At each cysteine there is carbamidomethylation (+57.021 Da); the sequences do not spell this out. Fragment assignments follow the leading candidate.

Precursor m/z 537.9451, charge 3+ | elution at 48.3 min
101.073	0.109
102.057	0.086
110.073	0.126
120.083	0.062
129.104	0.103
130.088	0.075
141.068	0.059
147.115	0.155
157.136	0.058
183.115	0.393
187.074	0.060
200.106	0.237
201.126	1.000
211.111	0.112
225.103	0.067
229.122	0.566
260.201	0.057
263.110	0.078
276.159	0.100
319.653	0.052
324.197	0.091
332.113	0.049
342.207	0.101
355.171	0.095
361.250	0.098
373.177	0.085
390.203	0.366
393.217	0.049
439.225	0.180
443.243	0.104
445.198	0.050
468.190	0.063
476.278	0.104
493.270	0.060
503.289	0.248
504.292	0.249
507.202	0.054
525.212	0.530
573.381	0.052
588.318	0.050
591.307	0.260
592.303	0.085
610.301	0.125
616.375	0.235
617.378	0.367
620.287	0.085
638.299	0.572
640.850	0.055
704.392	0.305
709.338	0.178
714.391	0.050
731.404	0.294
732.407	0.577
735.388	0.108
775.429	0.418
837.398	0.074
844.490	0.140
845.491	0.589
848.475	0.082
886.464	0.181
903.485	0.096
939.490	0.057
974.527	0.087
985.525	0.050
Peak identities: y_1 +K = 147.115, y_2 +L = 260.201, y_3 +T = 361.250, y_4 +D = 476.278, y_5 +D = 591.307, y_6 +I = 704.392, y_7 +A = 775.429, y_8 +Q = 903.485, y_9 +A = 974.527, b_2 +HS = 225.103, b_4 +NE = 468.190, b_5 +G = 525.212, b_5^2 = 263.110, b_6 +I = 638.299, b_6^2 = 319.653, b_7 +A = 709.338, b_7^2 = 355.171, b_8 +Q = 837.398, y_1-18 = 129.104, y_1-17 = 130.088, y_8-17 = 886.464, y_8-18^2 = 443.243, b_5-18 = 507.202, b_6-18 = 620.287, a_6 = 610.301, int(DDT) = 332.113, int(IDDT) = 445.198, Q immonium = 101.073, E immonium = 102.057, H immonium = 110.073
Top candidate: HSNEGIAQAIDDTLK
Conf.: 99%
Cleavages seen: 12 of 14
From protein: Septation ring formation regulator EzrA (ezrA, A0AAW8RAJ8)
Position in protein: 515-529
Observed mass: 1610.813 Da
Residues the ladder does not order: H1-S2, N3-E4
Apparently also in the isolation window: EVLDLINEK/2 at m/z 536.80, with b_2 = 229.122, y_2 = 276.159, b_3 = 342.207, y_3 = 390.203, y_4 = 503.289, y_5 = 616.375, y_6 = 731.404, y_7 = 844.490

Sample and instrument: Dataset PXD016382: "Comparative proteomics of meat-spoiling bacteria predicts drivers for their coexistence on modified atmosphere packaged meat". Experimental condition: material: bacterial cells; medium: meat simulation medium; time: exponential growth phase. Digested with trypsin. Instrument: Q Exactive HF-X (fragmentation by HCD).